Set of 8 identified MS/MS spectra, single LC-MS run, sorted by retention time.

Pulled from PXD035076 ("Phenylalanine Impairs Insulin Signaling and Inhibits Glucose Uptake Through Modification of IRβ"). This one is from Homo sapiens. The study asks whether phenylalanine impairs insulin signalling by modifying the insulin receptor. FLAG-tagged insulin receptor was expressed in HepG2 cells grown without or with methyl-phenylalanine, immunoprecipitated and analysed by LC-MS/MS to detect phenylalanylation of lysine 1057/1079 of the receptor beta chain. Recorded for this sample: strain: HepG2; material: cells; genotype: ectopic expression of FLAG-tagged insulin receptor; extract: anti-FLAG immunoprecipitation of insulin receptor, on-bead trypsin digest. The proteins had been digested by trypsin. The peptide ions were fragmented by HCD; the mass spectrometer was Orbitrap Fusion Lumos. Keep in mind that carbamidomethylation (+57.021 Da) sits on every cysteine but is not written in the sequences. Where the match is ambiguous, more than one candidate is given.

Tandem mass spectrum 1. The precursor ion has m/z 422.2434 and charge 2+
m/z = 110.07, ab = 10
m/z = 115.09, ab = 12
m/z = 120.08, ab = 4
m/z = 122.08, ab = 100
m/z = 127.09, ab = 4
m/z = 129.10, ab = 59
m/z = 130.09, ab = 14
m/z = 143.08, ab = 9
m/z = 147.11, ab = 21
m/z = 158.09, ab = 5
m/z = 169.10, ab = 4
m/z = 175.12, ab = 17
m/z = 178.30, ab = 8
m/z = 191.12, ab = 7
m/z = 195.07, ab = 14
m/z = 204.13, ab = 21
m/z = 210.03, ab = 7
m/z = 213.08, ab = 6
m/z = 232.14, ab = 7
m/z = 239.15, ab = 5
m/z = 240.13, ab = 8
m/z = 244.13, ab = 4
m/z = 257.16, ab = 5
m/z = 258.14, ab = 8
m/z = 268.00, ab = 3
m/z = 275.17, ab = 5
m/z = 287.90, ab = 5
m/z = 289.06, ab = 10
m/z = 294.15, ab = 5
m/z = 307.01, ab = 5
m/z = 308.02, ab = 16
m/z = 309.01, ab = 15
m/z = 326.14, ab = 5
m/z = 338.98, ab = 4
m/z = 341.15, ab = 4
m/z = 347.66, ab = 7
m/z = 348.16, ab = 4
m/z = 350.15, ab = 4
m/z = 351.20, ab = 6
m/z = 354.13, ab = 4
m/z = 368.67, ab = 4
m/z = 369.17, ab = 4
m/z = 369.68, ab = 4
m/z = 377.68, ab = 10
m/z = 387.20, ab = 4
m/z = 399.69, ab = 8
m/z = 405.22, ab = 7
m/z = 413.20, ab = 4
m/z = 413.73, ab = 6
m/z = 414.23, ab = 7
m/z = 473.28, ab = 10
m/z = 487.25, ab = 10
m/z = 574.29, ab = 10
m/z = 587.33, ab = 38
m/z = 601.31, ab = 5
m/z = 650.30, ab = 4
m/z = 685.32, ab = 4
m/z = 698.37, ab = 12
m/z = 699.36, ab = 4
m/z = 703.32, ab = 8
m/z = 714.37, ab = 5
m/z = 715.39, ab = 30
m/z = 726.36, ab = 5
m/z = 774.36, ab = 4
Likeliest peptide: KQNGAIGR
ID confidence: firm
Chemical formula: C34H62N14O11
Cleavages seen: 5 of 7
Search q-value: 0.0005
Organism: Homo sapiens
Labelled peaks:
y6+ 587.33
y7+ 715.39
y1+ 175.12
y5+ 473.28
b2-NH3+ 240.13
p-NH3++ isotope 414.23
y2+ 232.14
p-NH3++ 413.73
b2+ 257.16
b2-H2O+ 239.15
y1-NH3+ 158.09
Further peaks fit a co-eluting peptide: AAESPDQK [z=2] - b2+ 143.08, y1+ 147.11, y2+ 275.17, y4+ 487.25, y5+ 574.29, y6+ 703.32, y7+ 774.36

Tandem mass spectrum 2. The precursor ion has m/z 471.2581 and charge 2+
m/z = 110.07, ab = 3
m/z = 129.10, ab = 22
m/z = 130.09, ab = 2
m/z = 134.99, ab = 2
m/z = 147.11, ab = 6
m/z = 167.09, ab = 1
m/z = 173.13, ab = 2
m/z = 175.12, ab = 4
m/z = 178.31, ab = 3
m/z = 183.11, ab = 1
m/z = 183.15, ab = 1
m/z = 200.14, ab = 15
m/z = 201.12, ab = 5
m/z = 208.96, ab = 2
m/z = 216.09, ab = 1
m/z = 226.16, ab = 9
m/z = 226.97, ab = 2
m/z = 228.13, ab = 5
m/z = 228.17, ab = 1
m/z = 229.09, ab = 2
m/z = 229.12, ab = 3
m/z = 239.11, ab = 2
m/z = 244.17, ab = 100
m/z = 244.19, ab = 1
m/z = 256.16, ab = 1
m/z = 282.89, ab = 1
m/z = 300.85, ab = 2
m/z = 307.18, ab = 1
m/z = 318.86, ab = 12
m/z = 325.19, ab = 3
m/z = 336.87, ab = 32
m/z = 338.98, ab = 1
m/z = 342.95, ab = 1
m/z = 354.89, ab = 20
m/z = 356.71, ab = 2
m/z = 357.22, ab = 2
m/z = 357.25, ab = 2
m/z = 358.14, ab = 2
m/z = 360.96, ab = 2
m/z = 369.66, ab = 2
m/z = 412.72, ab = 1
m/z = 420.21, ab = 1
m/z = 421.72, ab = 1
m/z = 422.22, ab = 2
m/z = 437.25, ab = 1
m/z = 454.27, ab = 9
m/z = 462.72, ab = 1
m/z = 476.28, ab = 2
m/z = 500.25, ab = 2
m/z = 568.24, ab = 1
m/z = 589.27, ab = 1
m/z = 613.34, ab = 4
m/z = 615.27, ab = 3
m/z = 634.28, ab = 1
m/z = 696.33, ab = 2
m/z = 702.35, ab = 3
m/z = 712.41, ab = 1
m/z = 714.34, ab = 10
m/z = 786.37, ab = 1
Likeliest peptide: VKVDESHK
ID confidence: good
Chemical formula: C40H68N12O14
Cleavages seen: 5 of 7
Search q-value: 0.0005
Organism: Homo sapiens
Labelled peaks:
y1-H2O+ 129.10
y6+ 714.34
y1+ 147.11
H immonium 110.07
y5+ 615.27
y6-H2O+ 696.33
y1-NH3+ 130.09
y4+ 500.25
y7++ 421.72
b2+ 228.17
y7-H2O++ 412.72

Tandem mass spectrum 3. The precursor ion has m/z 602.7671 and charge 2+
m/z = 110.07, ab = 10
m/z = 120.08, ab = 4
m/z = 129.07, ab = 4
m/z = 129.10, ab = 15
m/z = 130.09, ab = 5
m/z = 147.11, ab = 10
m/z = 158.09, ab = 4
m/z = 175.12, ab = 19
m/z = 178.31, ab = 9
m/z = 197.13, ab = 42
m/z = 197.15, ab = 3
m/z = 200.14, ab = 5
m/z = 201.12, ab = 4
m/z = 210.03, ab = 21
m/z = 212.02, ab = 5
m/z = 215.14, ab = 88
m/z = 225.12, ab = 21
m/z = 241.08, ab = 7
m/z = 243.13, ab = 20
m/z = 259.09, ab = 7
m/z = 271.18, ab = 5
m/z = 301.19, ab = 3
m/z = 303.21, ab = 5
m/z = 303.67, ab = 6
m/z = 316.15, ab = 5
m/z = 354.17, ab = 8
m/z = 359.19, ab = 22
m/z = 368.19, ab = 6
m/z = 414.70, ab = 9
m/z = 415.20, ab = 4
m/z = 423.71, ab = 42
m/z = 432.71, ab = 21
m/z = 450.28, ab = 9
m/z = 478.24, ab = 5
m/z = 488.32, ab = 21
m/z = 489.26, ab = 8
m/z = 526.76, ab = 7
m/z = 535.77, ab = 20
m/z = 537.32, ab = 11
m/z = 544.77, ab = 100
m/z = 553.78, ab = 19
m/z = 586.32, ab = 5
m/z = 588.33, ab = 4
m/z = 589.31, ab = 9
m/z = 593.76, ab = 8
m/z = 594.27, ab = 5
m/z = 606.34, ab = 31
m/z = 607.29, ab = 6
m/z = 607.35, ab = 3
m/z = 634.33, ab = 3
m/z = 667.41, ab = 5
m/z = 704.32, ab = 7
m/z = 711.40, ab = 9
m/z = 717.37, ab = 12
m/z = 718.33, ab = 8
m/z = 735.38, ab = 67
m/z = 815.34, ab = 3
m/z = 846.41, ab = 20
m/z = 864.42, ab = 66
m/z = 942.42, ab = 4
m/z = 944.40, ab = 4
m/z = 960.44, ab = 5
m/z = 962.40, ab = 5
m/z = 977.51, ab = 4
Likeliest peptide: ELEESEDPEK
ID confidence: good
Chemical formula: C49H77N11O24
Cleavages seen: 3 of 9
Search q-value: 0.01
Organism: Homo sapiens
Labelled peaks:
a2+ 215.14
b2-H2O+ 225.12
b2+ 243.13
y1-H2O+ 129.10
y1+ 147.11
b3-H2O+ 354.17
p-H2O++ 593.76
y6+ 704.32
y1-NH3+ 130.09
y8+ 962.40
y8-H2O+ 944.40
y7-H2O+ 815.34

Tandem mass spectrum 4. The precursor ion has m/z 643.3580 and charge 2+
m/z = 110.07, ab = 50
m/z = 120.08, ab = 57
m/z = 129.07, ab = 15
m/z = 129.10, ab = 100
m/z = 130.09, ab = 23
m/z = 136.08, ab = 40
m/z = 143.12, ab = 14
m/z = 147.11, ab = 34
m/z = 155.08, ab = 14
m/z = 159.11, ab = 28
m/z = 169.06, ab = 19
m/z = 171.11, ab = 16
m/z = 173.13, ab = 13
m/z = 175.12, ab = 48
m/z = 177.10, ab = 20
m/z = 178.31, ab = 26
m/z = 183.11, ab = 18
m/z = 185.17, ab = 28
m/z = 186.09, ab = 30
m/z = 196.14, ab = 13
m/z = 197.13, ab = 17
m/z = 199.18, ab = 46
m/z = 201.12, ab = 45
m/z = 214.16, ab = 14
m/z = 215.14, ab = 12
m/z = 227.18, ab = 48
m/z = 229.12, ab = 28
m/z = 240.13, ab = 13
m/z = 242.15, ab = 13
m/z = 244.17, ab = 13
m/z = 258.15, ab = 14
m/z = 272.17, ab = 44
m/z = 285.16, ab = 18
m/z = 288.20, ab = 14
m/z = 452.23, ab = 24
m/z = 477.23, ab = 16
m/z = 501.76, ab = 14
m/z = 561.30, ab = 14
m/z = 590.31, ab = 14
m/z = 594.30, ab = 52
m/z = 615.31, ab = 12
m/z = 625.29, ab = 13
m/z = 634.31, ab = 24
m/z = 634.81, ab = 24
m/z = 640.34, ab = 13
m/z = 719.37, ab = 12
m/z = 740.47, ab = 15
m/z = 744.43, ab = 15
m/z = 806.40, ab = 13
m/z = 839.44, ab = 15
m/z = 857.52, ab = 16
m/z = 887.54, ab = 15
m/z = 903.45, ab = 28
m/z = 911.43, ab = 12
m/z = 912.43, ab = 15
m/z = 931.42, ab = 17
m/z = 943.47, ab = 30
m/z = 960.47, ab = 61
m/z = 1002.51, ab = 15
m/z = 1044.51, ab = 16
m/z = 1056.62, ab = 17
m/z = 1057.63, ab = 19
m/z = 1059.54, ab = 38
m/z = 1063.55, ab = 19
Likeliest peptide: ILVGPSEIGDASK
ID confidence: firm
Chemical formula: C56H96N14O20
Cleavages seen: 8 of 12
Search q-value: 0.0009
Organism: Homo sapiens
Labelled peaks:
y1-H2O+ 129.10
y10+ 960.47
b2+ 227.18
a2+ 199.18
y11+ 1059.54
y1+ 147.11
y9+ 903.45
y9++ 452.23
y1-NH3+ 130.09
y5+ 477.23
y6+ 590.31
y8+ 806.40
y7+ 719.37

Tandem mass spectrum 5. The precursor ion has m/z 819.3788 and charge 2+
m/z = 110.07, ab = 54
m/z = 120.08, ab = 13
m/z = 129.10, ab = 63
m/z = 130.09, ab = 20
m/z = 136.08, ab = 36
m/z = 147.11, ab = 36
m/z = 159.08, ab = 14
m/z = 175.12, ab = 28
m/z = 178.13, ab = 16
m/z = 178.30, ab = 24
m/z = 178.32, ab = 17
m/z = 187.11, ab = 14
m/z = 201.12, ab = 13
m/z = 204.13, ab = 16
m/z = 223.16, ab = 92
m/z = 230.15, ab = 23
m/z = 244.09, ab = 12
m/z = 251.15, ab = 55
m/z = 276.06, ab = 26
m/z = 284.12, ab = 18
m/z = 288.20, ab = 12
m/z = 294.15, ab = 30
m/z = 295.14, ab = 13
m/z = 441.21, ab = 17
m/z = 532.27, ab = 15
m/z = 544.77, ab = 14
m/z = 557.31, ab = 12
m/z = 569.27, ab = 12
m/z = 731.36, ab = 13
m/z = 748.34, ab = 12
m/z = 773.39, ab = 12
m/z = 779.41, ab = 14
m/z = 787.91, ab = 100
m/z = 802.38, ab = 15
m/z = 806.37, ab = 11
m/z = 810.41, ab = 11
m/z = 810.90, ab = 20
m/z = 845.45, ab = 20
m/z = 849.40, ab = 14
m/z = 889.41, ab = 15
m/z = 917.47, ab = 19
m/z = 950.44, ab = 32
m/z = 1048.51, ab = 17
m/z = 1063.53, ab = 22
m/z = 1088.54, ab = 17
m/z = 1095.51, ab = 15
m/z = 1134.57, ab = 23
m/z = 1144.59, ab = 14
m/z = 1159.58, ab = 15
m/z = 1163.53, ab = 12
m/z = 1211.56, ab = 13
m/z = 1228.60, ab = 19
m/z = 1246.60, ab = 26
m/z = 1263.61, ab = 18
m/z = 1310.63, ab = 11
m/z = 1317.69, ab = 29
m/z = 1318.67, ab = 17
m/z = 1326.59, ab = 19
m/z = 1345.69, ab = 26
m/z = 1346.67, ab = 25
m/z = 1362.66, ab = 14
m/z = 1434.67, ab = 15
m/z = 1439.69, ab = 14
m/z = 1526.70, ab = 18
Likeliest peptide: DCVEALTTSEDIER
ID confidence: good
Chemical formula: C65H108N18O29S
Cleavages seen: 9 of 13
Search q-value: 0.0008
Organism: Homo sapiens
Labelled peaks:
y8+ 950.44
y1+ 175.12
b2+ 276.06
y11-NH3+ 1246.60
y10+ 1134.57
y9+ 1063.53
y11+ 1263.61
y4+ 532.27
y7+ 849.40
y12+ 1362.66
y6+ 748.34

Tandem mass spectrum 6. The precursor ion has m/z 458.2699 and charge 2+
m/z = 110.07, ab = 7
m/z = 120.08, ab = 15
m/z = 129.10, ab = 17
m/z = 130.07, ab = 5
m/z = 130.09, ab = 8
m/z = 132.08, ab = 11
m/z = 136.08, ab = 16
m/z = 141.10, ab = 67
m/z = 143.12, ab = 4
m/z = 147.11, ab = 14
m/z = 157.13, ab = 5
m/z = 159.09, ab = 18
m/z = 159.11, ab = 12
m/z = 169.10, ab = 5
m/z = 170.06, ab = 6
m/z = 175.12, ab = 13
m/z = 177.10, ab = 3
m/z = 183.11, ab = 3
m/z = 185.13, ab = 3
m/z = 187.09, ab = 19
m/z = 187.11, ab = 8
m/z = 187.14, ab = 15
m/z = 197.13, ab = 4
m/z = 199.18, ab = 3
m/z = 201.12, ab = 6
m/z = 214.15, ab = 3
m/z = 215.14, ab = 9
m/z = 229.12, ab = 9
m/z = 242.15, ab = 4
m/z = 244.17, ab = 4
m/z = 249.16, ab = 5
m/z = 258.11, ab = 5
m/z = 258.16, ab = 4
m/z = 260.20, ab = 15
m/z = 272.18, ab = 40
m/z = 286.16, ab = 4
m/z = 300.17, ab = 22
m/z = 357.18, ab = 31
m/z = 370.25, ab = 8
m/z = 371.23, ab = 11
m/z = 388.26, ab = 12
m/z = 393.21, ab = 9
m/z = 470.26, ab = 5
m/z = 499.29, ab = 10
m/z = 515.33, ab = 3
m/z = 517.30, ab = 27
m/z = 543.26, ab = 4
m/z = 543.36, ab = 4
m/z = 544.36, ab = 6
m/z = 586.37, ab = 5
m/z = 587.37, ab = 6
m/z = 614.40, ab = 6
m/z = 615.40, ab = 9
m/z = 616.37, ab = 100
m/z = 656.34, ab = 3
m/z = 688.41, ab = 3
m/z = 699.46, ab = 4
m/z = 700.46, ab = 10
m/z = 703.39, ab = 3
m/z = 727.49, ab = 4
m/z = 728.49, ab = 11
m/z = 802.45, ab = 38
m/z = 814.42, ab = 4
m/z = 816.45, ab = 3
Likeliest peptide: LWVEQLK
ID confidence: firm
Chemical formula: C44H70N10O11
Cleavages seen: 6 of 6
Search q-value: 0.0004
Organism: Homo sapiens
Labelled peaks:
y5+ 616.37
a2+ 272.18
y6+ 802.45
int(VEQ) 357.18
y4+ 517.30
b2+ 300.17
W immonium 159.09
y1-H2O+ 129.10
y2+ 260.20
y1+ 147.11
y3+ 388.26
y3-NH3+ 371.23
y4-H2O+ 499.29
y6-NH3++ 393.21
int(VE) 229.12
y3-H2O+ 370.25
y1-NH3+ 130.09
int(VE-CO) 201.12
int(VEQL) 470.26
int(EQ) 258.11
int(QL) 242.15
int(WV-CO) 258.16
int(WV) 286.16
int(WVEQ) 543.26
b5+ 656.34
int(QL-CO) 214.15

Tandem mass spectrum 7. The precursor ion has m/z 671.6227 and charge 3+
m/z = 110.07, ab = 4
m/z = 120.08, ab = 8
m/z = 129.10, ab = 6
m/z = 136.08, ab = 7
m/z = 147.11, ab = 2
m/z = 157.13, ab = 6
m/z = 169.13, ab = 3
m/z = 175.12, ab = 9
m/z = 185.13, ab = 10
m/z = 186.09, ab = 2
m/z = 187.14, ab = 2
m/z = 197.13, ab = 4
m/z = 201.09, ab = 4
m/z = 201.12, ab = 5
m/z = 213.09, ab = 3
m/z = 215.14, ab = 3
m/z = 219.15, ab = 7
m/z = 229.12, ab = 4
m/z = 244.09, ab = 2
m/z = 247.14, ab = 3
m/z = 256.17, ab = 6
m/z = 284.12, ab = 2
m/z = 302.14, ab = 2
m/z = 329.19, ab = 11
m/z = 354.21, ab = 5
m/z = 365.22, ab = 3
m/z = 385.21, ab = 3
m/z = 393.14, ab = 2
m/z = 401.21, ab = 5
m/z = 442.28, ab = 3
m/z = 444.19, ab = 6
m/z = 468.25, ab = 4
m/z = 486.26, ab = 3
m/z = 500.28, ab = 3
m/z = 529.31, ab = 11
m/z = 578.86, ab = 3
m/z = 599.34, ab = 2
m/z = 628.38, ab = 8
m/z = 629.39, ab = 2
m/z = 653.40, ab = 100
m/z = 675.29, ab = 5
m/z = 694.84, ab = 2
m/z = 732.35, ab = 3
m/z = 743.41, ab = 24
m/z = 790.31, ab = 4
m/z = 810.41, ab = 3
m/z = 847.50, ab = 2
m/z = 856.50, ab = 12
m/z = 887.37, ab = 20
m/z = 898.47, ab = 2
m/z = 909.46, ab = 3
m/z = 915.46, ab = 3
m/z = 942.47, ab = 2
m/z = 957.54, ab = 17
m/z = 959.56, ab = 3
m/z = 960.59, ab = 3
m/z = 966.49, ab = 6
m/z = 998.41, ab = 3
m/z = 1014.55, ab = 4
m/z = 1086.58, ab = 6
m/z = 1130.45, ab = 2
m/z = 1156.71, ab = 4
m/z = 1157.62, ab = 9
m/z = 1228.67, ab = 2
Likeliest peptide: FVMDGGYLDQPDNCPER
ID confidence: good
Chemical formula: C85H125N23O30S2
Cleavages seen: 7 of 16
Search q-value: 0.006
Organism: Homo sapiens
Labelled peaks:
y7+ 887.37
y1+ 175.12
F immonium 120.08
Y immonium 136.08
a2+ 219.15
y7++ 444.19
y5+ 675.29
y3+ 401.21
y6+ 790.31
y8-NH3+ 998.41
b2+ 247.14
y9+ 1130.45

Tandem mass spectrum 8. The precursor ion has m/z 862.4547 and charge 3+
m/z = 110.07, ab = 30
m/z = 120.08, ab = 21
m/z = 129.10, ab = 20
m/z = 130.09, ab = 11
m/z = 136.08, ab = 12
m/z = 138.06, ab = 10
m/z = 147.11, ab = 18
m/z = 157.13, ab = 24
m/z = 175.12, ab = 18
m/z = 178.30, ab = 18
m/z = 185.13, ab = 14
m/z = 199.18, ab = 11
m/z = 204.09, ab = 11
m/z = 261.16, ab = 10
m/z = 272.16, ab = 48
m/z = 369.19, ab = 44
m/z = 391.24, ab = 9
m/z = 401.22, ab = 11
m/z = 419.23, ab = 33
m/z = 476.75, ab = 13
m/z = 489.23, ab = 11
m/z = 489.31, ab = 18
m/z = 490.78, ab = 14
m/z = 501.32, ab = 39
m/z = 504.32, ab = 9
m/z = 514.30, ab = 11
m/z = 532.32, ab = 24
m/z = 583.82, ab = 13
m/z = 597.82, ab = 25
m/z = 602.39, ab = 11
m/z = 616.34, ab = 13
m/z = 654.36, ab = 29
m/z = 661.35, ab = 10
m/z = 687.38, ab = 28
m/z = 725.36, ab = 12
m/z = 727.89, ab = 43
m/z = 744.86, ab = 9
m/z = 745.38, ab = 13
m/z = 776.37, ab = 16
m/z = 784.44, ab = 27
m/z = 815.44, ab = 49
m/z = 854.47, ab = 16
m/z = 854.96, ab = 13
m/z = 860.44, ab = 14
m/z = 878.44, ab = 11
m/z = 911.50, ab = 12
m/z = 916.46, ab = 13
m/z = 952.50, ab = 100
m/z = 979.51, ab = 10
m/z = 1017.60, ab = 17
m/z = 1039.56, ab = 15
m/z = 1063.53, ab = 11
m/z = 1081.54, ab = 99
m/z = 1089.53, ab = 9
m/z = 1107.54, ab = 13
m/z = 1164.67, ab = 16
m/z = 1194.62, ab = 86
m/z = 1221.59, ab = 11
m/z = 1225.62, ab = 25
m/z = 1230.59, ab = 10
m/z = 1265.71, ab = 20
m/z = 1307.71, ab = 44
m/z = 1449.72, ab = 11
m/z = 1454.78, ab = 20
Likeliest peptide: EQLQHLETQNVTFSSQILTLQK
ID confidence: good
Chemical formula: C113H185N31O38
Cleavages seen: 9 of 21
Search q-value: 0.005
Organism: Homo sapiens
Labelled peaks:
H immonium 110.07
F immonium 120.08
y11+ 1265.71
y1-H2O+ 129.10
y4+ 489.31
y1+ 147.11
y9+ 1017.60
y10+ 1164.67
y15++ 854.47
b13-NH3++ 776.37
b7-H2O+ 860.44
b9+ 1107.54
b7+ 878.44
b10+ 1221.59
y1-NH3+ 130.09
y5+ 602.39
b9-H2O+ 1089.53